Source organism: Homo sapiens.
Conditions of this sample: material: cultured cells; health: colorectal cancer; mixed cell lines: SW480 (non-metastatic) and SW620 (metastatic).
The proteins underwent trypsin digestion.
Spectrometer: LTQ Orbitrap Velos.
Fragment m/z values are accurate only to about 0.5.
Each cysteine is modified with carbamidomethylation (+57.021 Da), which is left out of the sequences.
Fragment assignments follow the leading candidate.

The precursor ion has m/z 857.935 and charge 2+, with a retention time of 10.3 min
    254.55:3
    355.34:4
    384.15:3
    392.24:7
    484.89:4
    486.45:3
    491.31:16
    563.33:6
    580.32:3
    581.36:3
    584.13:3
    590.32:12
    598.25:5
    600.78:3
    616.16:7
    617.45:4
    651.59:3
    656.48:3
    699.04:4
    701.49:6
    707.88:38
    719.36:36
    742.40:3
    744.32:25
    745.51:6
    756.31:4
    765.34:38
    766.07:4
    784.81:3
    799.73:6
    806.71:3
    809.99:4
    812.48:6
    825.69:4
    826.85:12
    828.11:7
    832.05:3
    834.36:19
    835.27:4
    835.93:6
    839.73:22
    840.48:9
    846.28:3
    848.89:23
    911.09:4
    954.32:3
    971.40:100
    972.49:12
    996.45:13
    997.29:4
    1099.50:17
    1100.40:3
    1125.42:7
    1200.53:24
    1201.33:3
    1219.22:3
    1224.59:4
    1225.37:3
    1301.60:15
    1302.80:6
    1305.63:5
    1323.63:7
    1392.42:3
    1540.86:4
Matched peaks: y3 (392.24), y4 (491.31), y5 (590.32), y6 (719.36), y7 (834.36), y8 (971.40), y9 (1099.50), y10 (1200.53), y10^2 (600.78), y11 (1301.60), y12^2 (707.88), y13^2 (765.34), b6 (616.16), b7 (744.32), b9 (996.45), b10 (1125.42), b11 (1224.59), b12 (1323.63), y8-17 (954.32), b6-18 (598.25), b12-18 (1305.63), p-18^2 (848.89), b7+i (745.51), y7+i (835.27), y8+i (972.49), b9+i (997.29), y9+i (1100.40), y10+i (1201.33)
Peptide candidates:
* GKDITTKHDEVVCGR [confident, 99%]
PTMs: only the fixed ones; Elemental formula: C70H119N23O25S; Monoisotopic mass: 1713.8468 Da; Matched intensity: 73%; Protein: Serine/threonine-protein kinase RIO3 (RIOK3, O14730); Protein positions: 159-173; Measured neutral mass: 1713.855 Da; Order not fixed by the main ion series: G1-K2, C13-R15